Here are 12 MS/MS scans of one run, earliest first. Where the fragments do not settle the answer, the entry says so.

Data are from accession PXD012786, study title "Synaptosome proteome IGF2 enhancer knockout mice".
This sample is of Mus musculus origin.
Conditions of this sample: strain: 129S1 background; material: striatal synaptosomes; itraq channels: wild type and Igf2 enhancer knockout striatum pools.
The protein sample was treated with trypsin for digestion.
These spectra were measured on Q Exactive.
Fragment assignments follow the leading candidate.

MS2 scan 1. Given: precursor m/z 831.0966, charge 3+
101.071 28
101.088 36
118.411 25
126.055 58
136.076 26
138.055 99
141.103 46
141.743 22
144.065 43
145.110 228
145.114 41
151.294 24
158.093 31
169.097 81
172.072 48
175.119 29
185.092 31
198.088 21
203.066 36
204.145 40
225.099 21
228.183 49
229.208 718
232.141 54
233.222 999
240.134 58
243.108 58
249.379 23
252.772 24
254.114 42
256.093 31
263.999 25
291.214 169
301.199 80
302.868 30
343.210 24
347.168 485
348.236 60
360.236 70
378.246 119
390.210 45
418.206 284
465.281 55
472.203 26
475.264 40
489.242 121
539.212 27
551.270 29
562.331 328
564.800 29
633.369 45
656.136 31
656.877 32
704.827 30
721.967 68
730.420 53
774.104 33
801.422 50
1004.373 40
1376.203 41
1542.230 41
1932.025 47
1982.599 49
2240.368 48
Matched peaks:
291.214,y1+ +K[+144.1021]
378.246,y2+ +S
465.281,y3+ +S
562.331,y4+ +P
633.369,y5+ +A
730.420,y6+ +P
232.141,b1+ +[+144.1021]-S
347.168,b2+ +D
418.206,b3+ +A
489.242,b4+ +A
360.236,y2-H2O+
204.145,a1+
390.210,a3+
240.134,int. AAP
472.203,int. PSSAE
475.264,int. DSK[+144.1021]
145.110,whole tag
Shortlist: {"[+144.1021]-SDAAPAASDSK[+144.1021]PSSAEPAPSSK[+144.1021] selected as M+1": "90%"}
Chemical formula: C96[13C]9H172N27[15N]3O39
Theoretical neutral mass: 2489.2611 Da
Backbone bonds with an ion: 10 of 21

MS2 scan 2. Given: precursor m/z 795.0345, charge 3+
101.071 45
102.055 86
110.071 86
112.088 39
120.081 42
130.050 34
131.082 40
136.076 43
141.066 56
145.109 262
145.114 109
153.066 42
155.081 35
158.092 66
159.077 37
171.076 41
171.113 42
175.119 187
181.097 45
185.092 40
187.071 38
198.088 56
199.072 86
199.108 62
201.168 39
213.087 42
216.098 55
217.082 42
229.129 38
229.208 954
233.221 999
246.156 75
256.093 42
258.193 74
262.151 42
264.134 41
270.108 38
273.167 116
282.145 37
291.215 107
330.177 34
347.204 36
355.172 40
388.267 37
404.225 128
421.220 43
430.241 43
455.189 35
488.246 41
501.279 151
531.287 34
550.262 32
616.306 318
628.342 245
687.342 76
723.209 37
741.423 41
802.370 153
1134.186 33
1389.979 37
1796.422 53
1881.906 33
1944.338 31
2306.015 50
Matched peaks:
175.119,y1+ +R
246.156,y2+ +A
347.204,y3+ +T
258.193,b1+ +[+144.1021]-L
501.279,b3+ +QD
616.306,b4+ +D
687.342,b5+ +A
802.370,b6+ +D
158.092,y1-NH3+
229.129,y2-NH3+
330.177,y3-NH3+
430.241,y4-CH4SO+
531.287,y5-CH4SO+
628.342,y6-CH4SO+
741.423,y7-CH4SO+
101.071,immonium Q
102.055,immonium E
112.088,immonium R-NH3
145.109,whole tag
Shortlist: {"[+144.1021]-LQDDADTDNTGESALPTM[+15.9949]TAR selected as M+1": "85%"}
Chemical formula: C92[13C]3H156N27[15N]O41S
Theoretical neutral mass: 2381.0774 Da
Backbone bonds with an ion: 8 of 20

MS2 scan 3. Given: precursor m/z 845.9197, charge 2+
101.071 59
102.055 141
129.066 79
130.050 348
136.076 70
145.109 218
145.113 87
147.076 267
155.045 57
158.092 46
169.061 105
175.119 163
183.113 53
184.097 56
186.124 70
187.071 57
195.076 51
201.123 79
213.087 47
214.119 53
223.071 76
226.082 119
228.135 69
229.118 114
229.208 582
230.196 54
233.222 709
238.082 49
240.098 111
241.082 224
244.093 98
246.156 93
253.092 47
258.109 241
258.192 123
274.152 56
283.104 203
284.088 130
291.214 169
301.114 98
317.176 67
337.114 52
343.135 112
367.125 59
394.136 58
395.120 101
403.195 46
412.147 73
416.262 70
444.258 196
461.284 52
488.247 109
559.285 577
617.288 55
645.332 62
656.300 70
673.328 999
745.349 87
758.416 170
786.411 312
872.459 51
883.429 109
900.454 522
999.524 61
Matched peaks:
175.119,y1+ +R
488.247,b3+ +[+144.1021]-VQ[+0.9840]D
617.288,b4+ +E
158.092,y1-NH3+
102.055,immonium E
136.076,immonium Y
145.109,whole tag
Shortlist: {"[+144.1021]-VQ[+0.9840]DEYSRRSYSR": "45%"}

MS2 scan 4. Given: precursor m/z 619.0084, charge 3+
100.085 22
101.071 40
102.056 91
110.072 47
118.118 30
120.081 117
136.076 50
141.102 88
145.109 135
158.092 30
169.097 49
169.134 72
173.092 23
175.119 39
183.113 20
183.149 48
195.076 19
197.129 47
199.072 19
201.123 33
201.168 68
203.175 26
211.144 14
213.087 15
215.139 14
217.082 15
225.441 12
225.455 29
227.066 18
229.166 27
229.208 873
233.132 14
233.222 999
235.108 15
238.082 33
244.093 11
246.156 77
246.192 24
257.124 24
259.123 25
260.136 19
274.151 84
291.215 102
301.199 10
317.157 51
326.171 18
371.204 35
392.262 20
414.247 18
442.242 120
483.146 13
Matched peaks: none made
Shortlist: none found

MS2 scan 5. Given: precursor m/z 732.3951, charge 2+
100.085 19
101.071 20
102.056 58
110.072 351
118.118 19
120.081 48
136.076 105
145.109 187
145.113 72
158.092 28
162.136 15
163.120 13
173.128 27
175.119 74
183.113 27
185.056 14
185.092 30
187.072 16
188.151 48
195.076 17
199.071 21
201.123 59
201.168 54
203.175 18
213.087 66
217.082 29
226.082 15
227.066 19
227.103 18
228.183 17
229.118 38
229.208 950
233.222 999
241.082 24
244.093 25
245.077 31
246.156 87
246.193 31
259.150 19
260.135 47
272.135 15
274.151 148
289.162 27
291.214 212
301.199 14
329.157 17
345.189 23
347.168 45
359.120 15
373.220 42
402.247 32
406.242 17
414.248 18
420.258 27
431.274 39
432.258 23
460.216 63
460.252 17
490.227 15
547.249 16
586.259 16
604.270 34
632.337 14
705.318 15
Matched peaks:
291.214,y1+ +K[+144.1021]
420.258,y2+ +E
260.135,b1+ +[+144.1021]-N[+0.9840]
347.168,b2+ +S
460.252,b3+ +L
402.247,y2-H2O+
329.157,b2-H2O+
432.258,a3+
102.056,immonium E
145.109,whole tag
Shortlist: {"[+144.1021]-N[+0.9840]SLLNEDLEK[+144.1021]": "35%", "[+144.1021]-ESEEQK[+144.1021]RNR": "15%"}
The fragments do not clearly separate these candidates.

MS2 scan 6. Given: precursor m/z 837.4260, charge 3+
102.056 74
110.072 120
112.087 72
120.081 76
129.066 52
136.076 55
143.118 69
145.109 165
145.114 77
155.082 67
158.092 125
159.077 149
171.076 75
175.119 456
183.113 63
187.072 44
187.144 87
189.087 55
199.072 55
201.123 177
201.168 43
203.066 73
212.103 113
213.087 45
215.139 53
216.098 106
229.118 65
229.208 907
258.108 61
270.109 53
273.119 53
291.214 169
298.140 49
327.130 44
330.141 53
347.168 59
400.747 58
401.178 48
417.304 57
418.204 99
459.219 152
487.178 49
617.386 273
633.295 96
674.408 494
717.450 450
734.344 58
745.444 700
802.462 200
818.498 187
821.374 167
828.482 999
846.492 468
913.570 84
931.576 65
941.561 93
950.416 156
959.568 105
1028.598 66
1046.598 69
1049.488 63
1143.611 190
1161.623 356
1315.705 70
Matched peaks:
175.119,y1+ +R
347.168,y3+ +GD
418.204,y4+ +A
633.295,y6+ +SQ
734.344,y7+ +T
821.374,y8+ +S
950.416,y9+ +E
1049.488,y10+ +V
417.304,b1+ +[+144.1021]-K[+144.1021]
617.386,b3+ +AE
674.408,b4+ +G
745.444,b5+ +A
846.492,b6+ +T
959.568,b7+ +L
158.092,y1-NH3+
273.119,y2-NH3+
330.141,y3-NH3+
401.178,y4-NH3+
828.482,b6-H2O+
941.561,b7-H2O+
1028.598,b8-H2O+
1315.705,b11-H2O+
717.450,a5+
818.498,a6+
931.576,a7+
129.066,int. GA
159.077,int. TG
171.076,int. ST-H2O
183.113,int. LS-H2O
187.072,int. EG
187.144,int. TL-CO
189.087,int. ST
201.123,int. LS
203.066,int. SN[+0.9840]
215.139,int. TL
216.098,int. SQ
229.118,int. VE
258.108,int. AEG
102.056,immonium E
112.087,immonium R-NH3
145.109,whole tag
Shortlist: {"[+144.1021]-K[+144.1021]AEGATLSN[+0.9840]ATGAVESTSQAGDR": "80%", "[+144.1021]-K[+144.1021]AEGATLSNATGAVESTSQAGDR selected as M+1": "10%"}
A deamidated peptide is hard to tell from a heavier isotope of the unmodified one.

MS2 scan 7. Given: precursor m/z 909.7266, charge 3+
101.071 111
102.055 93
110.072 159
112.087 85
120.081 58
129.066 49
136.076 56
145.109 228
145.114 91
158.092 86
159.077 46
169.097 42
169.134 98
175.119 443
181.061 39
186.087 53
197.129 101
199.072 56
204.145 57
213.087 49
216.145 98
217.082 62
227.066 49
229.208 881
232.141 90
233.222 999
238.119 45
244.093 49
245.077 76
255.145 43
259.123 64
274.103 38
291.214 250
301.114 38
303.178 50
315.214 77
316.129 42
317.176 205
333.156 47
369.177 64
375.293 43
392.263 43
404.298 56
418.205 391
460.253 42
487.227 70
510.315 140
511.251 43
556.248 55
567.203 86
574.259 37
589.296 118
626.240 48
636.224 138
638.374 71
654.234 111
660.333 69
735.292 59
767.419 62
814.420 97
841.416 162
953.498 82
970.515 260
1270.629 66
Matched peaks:
175.119,y1+ +R
970.515,y7+
1270.629,y10+ +NAD
232.141,b1+ +[+144.1021]-S
303.178,b2+ +A
418.205,b3+ +D
567.203,b4+ +C[+45.9877]
654.234,b5+ +S
158.092,y1-NH3+
510.315,y4-NH3+
638.374,y5-NH3+
767.419,y6-NH3+
953.498,y7-NH3+
636.224,b5-H2O+
735.292,b6-H2O+
204.145,a1+
626.240,a5+
301.114,int. DNA
101.071,immonium Q
102.055,immonium E
112.087,immonium R-NH3
145.109,whole tag
Shortlist: {"[+144.1021]-SADC[+45.9877]SVQTDDEDNADWEQPVRR selected as M+1": "90%"}
Chemical formula: C106[13C]3H168N33[15N]O44S2
Theoretical neutral mass: 2725.1466 Da
Backbone bonds with an ion: 8 of 21

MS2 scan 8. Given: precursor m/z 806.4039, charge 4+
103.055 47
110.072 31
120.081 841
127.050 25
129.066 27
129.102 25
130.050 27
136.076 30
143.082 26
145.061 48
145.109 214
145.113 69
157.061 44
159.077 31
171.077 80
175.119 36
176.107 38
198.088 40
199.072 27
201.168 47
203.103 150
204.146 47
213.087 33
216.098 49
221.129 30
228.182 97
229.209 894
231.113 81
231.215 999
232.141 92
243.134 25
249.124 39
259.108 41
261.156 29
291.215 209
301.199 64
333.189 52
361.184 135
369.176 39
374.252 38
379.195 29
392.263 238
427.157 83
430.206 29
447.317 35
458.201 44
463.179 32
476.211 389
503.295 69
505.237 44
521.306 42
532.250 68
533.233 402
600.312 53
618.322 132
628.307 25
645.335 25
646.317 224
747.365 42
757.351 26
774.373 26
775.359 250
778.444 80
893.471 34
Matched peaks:
291.215,y1+ +K[+144.1021]
392.263,y2+ +T
521.306,y3+ +E
261.156,y3++
778.444,y6+ +GSL
232.141,b1+ +[+144.1021]-S
361.184,b2+ +E
476.211,b3+ +N[+0.9840]
533.233,b4+ +G
646.317,b5+ +L
775.359,b6+ +E
374.252,y2-H2O+
503.295,y3-H2O+
458.201,b3-H2O+
628.307,b5-H2O+
757.351,b6-H2O+
204.146,a1+
333.189,a2+
505.237,a4+
618.322,a5+
747.365,a6+
127.050,int. SG-H2O
145.061,int. SG
159.077,int. SA
198.088,int. NT-H2O
203.103,int. TT
216.098,int. NT
221.129,int. FT-CO
231.113,int. FT-H2O
243.134,int. LE
249.124,int. FT
120.081,immonium F
145.109,whole tag
Shortlist: {"[+144.1021]-SEN[+0.9840]GLEFTSSGSANTETTK[+144.1021]VNGSLETK[+144.1021] selected as M+1": "90%"}
Chemical formula: C126[13C]9H221N34[15N]3O53
Theoretical neutral mass: 3220.5948 Da
Backbone bonds with an ion: 10 of 26

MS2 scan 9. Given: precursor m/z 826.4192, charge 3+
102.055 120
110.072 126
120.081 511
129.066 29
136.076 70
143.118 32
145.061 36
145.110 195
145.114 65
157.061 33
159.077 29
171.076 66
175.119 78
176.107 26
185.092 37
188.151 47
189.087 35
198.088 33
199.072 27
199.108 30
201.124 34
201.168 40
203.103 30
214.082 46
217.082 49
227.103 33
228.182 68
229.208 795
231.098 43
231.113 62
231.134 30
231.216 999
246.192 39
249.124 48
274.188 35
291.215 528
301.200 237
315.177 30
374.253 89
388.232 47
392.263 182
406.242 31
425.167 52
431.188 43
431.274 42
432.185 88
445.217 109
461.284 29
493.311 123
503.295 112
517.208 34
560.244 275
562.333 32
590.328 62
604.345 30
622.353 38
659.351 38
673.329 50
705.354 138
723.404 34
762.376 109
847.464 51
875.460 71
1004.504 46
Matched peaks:
291.215,y1+ +K[+144.1021]
392.263,y2+ +T
493.311,y3+ +T
622.353,y4+ +E
723.404,y5+ +T
374.253,b2+ +TK[+144.1021]
461.284,b3+ +S
590.328,b4+ +E
274.188,y1-NH3+
604.345,y4-H2O+
562.333,a4+
102.055,immonium E
120.081,immonium F
145.110,whole tag
Shortlist: {"TK[+144.1021]SENGLEFTSSGSANTETTK[+144.1021]": "90%"}
Chemical formula: C97[13C]6H169N27[15N]2O41
Theoretical neutral mass: 2476.2173 Da
Backbone bonds with an ion: 8 of 20

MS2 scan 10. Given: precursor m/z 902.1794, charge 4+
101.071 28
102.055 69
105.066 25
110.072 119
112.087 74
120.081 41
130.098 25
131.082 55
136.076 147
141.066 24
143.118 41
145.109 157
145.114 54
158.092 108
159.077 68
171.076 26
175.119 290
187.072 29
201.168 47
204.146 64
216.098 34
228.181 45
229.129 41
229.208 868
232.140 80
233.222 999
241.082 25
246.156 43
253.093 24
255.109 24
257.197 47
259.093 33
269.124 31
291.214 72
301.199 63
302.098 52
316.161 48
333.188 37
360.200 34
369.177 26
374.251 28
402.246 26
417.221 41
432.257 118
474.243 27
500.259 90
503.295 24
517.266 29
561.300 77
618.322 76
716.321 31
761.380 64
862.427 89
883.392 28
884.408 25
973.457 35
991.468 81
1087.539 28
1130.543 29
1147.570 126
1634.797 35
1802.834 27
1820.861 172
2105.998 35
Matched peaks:
175.119,y1+ +R
246.156,y2+ +A
333.188,y3+ +S
432.257,y4+ +V
561.300,y5+ +E
761.380,y7+ +AE
862.427,y8+ +T
991.468,y9+ +E
1147.570,y10+ +R
1634.797,y15+
1820.861,y17+ +GE
2105.998,y20+ +GIN[+0.9840]
232.140,b1+ +[+144.1021]-S
360.200,b2+ +Q
417.221,b3+ +G
883.392,b7+
158.092,y1-NH3+
229.129,y2-NH3+
316.161,y3-NH3+
973.457,y9-H2O+
1130.543,y10-NH3+
500.259,b4-H2O+
204.146,a1+
302.098,int. N[+0.9840]GE
503.295,int. TK[+144.1021]E
618.322,int. DTK[+144.1021]E
101.071,immonium Q
102.055,immonium E
112.087,immonium R-NH3
136.076,immonium Y
145.109,whole tag
Shortlist: {"[+144.1021]-SQGTYSDTK[+144.1021]ENGIN[+0.9840]GELTSADRETAEEVSAR selected as M+1": "80%", "[+144.1021]-SQGTYSDTK[+144.1021]EN[+0.9840]GINGELTSADRETAEEVSAR selected as M+1": "10%"}

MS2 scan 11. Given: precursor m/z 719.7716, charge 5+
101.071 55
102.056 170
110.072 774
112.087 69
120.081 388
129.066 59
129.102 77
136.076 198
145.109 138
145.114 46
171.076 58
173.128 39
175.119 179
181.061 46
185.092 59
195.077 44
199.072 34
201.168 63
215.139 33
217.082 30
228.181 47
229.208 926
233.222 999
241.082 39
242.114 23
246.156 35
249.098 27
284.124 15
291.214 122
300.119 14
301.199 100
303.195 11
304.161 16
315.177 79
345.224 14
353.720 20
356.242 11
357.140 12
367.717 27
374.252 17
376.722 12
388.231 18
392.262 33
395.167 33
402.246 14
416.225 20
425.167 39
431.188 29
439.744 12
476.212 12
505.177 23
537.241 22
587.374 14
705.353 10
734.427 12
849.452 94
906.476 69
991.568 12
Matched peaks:
291.214,y1+ +K[+144.1021]
392.262,y2+ +T
246.156,b1+ +[+144.1021]-T
303.195,b3++ +K[+144.1021]S
734.427,b4+ +E
367.717,b4++
849.452,b5+ +N[+0.9840]
906.476,b6+ +G
374.252,y2-H2O+
587.374,b3-H2O+
416.225,b5-H2O++
102.056,immonium E
120.081,immonium F
145.109,whole tag
Shortlist: {"[+144.1021]-TK[+144.1021]SEN[+0.9840]GLEFTSSGSANTETTK[+144.1021]VNGSLETK[+144.1021]": "75%"}

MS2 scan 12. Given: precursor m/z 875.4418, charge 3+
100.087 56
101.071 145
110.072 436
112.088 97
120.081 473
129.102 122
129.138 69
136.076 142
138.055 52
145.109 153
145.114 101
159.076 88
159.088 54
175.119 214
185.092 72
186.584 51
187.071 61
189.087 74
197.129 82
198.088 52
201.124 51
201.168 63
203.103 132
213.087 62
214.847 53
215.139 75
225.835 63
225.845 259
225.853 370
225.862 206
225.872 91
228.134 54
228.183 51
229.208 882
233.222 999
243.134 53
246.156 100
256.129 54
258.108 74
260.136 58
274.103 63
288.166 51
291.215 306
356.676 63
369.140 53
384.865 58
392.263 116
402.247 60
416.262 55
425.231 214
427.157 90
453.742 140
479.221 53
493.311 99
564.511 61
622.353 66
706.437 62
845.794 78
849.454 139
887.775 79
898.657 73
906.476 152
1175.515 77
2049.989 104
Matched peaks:
175.119,y1+ +R
849.454,y5+
425.231,y5++
906.476,y6+ +G
453.742,y6++
260.136,b1+ +[+144.1021]-D
110.072,immonium H
145.109,whole tag
Shortlist: {"[+144.1021]-DDTTPAAAPAPQGLEHGK[+144.1021]RPC[+45.9877]R selected as M+2": "35%", "[+144.1021]-TIRTEEK[+144.1021]PETSHC[+45.9877]K[+144.1021]EDSR": "15%"}
The fragments do not clearly separate these candidates.